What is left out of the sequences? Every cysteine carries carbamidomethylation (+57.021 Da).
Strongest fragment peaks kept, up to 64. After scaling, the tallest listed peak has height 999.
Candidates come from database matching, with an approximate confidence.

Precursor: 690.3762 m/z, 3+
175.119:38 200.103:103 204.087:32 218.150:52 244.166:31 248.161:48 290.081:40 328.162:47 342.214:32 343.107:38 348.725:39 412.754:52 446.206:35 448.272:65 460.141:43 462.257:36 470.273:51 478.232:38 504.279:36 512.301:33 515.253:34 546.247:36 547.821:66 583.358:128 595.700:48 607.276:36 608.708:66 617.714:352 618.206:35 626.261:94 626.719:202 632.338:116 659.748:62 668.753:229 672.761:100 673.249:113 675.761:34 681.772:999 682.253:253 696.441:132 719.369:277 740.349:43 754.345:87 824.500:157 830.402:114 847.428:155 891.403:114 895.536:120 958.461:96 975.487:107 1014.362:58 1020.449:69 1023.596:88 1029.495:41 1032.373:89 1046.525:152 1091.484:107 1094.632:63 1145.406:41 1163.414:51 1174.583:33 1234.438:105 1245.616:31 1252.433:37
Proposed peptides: {"KAAAQLLQAQAQQSGAQQTK": "99%"}
Modified residues: none
Molecular formula: C86H149N29O30
Calculated monoisotopic mass: 2068.1025 Da
Intensity explained: 37%
Cleavages seen: 13 of 19
Precursor neutral mass: 2068.107 Da
Order not fixed by the main ion series: K1-A4, G15-A16, T19-K20
Assigned peaks: 248.161 y2 | 328.162 internal QAQ | 342.214 b4 | 348.725 b7(2+) | 412.754 b8(2+) | 448.272 b9(2+) | 470.273 b5 | 504.279 y4 | 512.301 b10(2+) | 515.253 y10-NH3(2+) | 547.821 b11(2+) | 583.358 b6 | 632.338 y6 | 696.441 b7 | 719.369 y7 | 824.500 b8 | 830.402 y8-NH3 | 847.428 y8 | 895.536 b9 | 958.461 y9-NH3 | 975.487 y9 | 1023.596 b10 | 1029.495 y10-NH3 | 1046.525 y10 | 1094.632 b11 | 1174.583 y11 | 1245.616 y12

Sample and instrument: Origin (species): Cricetulus griseus. The peptides come from proteins digested with trypsin. The instrument was Orbitrap Eclipse, and the fragmentation method was HCD.